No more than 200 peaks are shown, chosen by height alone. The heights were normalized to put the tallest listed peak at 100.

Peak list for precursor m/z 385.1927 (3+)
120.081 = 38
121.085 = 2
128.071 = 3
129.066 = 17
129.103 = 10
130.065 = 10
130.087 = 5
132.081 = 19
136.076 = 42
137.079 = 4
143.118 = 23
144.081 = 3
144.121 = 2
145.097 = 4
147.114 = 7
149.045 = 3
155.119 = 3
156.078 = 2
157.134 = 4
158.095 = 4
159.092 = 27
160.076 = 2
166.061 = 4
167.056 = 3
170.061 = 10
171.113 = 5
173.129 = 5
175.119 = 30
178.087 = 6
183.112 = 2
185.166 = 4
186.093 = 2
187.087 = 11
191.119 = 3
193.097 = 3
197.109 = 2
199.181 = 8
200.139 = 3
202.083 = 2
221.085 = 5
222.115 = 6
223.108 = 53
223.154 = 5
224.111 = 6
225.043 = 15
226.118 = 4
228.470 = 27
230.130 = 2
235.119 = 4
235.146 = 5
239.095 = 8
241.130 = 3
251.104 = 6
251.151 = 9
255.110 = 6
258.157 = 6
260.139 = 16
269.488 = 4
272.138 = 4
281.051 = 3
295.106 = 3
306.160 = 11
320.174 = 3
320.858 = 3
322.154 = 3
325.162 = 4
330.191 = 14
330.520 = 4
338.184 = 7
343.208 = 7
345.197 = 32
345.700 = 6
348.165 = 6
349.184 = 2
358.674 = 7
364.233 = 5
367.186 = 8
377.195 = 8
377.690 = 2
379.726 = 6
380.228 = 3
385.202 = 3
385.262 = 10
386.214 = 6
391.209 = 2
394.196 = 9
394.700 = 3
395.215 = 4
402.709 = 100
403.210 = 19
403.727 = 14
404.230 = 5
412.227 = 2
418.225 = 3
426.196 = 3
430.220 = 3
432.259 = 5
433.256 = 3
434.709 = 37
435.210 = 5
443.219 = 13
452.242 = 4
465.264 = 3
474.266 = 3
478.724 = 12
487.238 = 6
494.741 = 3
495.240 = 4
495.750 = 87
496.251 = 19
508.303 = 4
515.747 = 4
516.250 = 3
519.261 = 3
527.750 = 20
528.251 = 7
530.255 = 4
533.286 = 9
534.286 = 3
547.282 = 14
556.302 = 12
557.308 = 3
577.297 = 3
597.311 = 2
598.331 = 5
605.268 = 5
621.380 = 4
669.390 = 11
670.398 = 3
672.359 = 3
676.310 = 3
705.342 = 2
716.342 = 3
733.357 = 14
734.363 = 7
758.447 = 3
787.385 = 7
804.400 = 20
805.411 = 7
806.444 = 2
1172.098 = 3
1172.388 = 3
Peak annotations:
| m/z | ion |
|---|---|
| 147.114 | y1 +K |
| 432.259 | y3 +RE |
| 547.282 | y4 +D |
| 733.357 | y5 +W |
| 367.186 | y5(2+) |
| 804.400 | y6 +A |
| 402.709 | y6(2+) |
| 452.242 | y7(2+) +V |
| 251.104 | b2 +SY |
| 129.103 | y1-18 |
| 130.087 | y1-17 |
| 530.255 | y4-17 |
| 716.342 | y5-17 |
| 358.674 | y5-17(2+) |
| 787.385 | y6-17 |
| 394.196 | y6-17(2+) |
| 223.108 | a2 |
| 136.076 | imm. Y |
| 159.092 | imm. W |
| 137.079 | imm. Y isotope |
| 224.111 | a2 isotope |
| 394.700 | y6-17(2+) isotope |
| 403.210 | y6(2+) isotope |
| 734.363 | y5 isotope |
Proposed sequence: SYVAWDREK
Confidence in the match: 0.99
Modifications: none | Chemical formula: C52H76N14O16 | Error: -0.1 ppm | Explained intensity: 30% | Bond coverage: 6 of 8 | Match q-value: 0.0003 | Measured neutral mass: 1152.556 Da
Probable co-eluting peptide: M[+15.9949]SIHLIHMR [z=3] - y1 175.119, y2 306.160, y3 443.219, y4 556.302, y5 669.390, y6 806.444

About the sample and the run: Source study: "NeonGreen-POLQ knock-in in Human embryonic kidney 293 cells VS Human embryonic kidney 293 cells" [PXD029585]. The sample originates from Homo sapiens. Sample conditions: strain: HEK-293T; material: nuclear extract; extract: mNeonGreen-Trap immunoprecipitation. Digestion: trypsin. The peptide ions were fragmented by HCD; the mass spectrometer was Orbitrap Exploris 480.